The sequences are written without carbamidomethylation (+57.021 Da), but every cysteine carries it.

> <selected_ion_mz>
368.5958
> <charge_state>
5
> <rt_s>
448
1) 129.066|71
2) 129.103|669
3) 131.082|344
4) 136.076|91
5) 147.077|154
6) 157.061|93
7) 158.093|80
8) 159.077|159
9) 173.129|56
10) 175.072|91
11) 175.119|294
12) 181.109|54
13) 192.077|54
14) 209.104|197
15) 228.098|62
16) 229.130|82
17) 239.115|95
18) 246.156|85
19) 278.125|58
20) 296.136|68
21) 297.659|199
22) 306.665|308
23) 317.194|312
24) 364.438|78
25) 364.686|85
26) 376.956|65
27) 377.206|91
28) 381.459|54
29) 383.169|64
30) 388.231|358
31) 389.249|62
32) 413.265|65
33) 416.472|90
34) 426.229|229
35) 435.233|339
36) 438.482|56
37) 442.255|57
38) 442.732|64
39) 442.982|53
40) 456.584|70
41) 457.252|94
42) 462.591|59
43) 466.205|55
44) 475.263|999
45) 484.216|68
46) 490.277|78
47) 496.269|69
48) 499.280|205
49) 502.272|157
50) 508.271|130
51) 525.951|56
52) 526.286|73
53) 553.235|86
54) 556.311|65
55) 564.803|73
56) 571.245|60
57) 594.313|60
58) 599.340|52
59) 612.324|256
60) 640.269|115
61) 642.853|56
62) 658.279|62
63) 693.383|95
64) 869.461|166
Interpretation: ASSAHTSSLKGSIHSAAAR, near certain, 99%
Elemental formula: C75H127N27O27 | Calculated monoisotopic mass: 1837.9395 Da | Error: +1.7 ppm | Taxon: Mus musculus | Neutral mass: 1837.943 Da
What each peak is: 175.119 (y1), 246.156 (y2), 317.194 (y3), 388.231 (y4), 475.263 (y5), 612.324 (y6), 306.665 (y6++), 869.461 (y9), 435.233 (y9++), 499.280 (y10++), 599.340 (y12++), 642.853 (y13++), 693.383 (y14++), 462.591 (y14+++), 508.271 (y15+++), 159.077 (b2), 158.093 (y1-NH3), 229.130 (y2-NH3), 457.252 (y5-H2O), 594.313 (y6-H2O), 297.659 (y6-H2O++), 426.229 (y9-H2O++), 490.277 (y10-H2O++), 228.098 (b3-H2O), 131.082 (a2), 147.077 (SS-CO internal), 157.061 (SS-H2O internal), 175.072 (SS internal), 181.109 (AH-CO internal), 209.104 (AH internal), 239.115 (HT internal), 278.125 (SAH-H2O internal), 296.136 (SAH internal), 383.169 (SSAH internal)

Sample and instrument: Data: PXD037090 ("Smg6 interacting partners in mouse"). Sample organism: Mus musculus. enzyme=trypsin. Fragmentation was carried out by HCD, with LTQ Orbitrap Elite as the instrument.